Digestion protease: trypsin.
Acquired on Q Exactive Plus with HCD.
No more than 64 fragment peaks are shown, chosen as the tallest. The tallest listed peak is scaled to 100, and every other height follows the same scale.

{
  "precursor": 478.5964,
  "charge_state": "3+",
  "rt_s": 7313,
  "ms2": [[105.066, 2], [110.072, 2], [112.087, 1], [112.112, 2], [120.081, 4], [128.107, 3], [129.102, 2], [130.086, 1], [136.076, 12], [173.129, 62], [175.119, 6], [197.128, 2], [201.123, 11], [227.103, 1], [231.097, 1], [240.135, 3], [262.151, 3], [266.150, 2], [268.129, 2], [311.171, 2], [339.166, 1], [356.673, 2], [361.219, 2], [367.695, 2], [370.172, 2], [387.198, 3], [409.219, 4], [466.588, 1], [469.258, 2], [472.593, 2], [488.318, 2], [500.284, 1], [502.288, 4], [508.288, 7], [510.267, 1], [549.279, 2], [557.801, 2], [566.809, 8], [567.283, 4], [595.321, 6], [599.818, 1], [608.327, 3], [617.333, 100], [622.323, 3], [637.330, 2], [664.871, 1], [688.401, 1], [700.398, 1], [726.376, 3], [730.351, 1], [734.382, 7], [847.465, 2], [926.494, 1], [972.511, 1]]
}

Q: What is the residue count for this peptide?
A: A total of 12 residues.

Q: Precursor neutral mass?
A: 1432.767 Da [(m/z − 1.00728) × 3].

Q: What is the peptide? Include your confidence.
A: SITERLPEFVSR, probability 0.99

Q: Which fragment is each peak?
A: 175.119 [y1+], 262.151 [y2+], 361.219 [y3+], 508.288 [y4+], 637.330 [y5+], 734.382 [y6+], 367.695 [y6++], 847.465 [y7+], 502.288 [y8++], 566.809 [y9++], 617.333 [y10++], 201.123 [b2+], 700.398 [b6+], 926.494 [b8+], 557.801 [y9-H2O++], 608.327 [y10-H2O++], 664.871 [y11-H2O++], 173.129 [a2+], 472.593 [precursor-H2O+++], 227.103 [internal PE], 231.097 [internal TE], 387.198 [internal TER], 500.284 [internal ITER], 112.087 [imm. R-NH3], 120.081 [imm. F]

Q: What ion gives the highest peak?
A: The identity of the m/z 617.333 peak is y10++: the last 10 residues (TERLPEFVSR), charge 2+.

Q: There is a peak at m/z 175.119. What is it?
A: The peak at m/z 175.119 belongs to y1+, i.e. the last residue (R), charge 1+.

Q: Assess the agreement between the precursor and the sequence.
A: Theoretical m/z 478.5964; mass error 0.0 ppm.